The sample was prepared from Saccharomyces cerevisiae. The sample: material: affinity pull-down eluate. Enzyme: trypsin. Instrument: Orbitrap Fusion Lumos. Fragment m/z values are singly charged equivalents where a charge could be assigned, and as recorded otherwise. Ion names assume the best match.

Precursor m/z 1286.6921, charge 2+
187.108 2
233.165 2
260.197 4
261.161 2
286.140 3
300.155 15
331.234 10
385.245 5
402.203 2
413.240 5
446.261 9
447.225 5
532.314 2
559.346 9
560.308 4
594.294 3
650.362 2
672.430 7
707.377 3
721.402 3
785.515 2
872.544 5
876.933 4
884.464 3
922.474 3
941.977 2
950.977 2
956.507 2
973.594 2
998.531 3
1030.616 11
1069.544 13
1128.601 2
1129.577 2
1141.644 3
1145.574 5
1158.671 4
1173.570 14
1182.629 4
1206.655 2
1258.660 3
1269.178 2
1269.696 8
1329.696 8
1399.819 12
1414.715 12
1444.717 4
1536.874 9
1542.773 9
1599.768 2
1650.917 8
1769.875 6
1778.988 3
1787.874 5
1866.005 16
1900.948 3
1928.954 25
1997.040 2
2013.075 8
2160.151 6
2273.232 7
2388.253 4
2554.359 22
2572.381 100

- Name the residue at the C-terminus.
  Lysine, i.e. K.

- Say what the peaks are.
  - y2 +LK, 260.197
- y3 +A, 331.234
- y4 +D, 446.261
- y5 +L, 559.346
- y6 +L, 672.430
- y7 +L, 785.515
- y8 +S, 872.544
- y9 +T, 973.594
- y10 +G, 1030.616
- y11 +Q, 1158.671
- y13 +IQ, 1399.819
- y14 +H, 1536.874
- y15 +N, 1650.917
- y16 +Q, 1778.988
- y17 +S, 1866.005
- y18 +F, 2013.075
- y19 +F, 2160.151
- y20 +L, 2273.232
- y21 +D, 2388.253
- b3 +IAD, 300.155
- b4 +L, 413.240
- b5 +F, 560.308
- b6 +F, 707.377
- b8 +SQ, 922.474
- b10 +NH, 1173.570
- b12 +IQ, 1414.715
- b13 +Q, 1542.773
- b16 +GTS, 1787.874
- b17 +L, 1900.948
- b17++, 950.977
- y11-NH3, 1141.644
- y12-NH3, 1269.696
- y20-NH3++, 1128.601
- b16-H2O, 1769.875
- b17-H2O++, 941.977
- a4, 385.245
- a5, 532.314
- a10, 1145.574
- prec, 2572.381
- internal LF-CO, 233.165
- internal LF, 261.161
- internal ADLF, 447.225

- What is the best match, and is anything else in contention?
  IADLFFSQNHIQQGTSLLLDALK
Match confidence: 0.99

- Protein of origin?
  Clathrin heavy chain (CHC1, P22137), residues 555 to 577.

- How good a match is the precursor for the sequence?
  We calculate m/z 1286.6921, so the error is 0.0 ppm.